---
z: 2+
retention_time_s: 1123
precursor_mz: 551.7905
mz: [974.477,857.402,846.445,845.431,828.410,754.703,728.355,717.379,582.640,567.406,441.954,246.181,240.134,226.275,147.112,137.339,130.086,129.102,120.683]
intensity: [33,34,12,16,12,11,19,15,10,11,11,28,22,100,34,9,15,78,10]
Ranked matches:
#1 KEQEAAAEVK - near certain, 99%
PTMs: none
Theoretical neutral mass: 1101.5666 Da
Intensity explained: 64%
Cleavages seen: 6 of 9
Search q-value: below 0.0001
Observed mass: 1101.566 Da
Residues the ladder does not order: E4-A7
Assigned peaks:
y1-H2O 129.102
y1 147.112
b8 857.402
y9 974.477
y2 246.181
b2-H2O 240.134
b7 728.355
y8 845.431
y1-NH3 130.086
y7 717.379
y8-NH3 828.410

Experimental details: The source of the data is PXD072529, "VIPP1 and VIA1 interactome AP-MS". The study covers Synechocystis sp. PCC 6803 and Chlamydomonas reinhardtii. Sample conditions: extract: co-immunoprecipitation eluate, in-gel trypsin digest. Digestion of the proteins employed trypsin. Ions fragmented via HCD.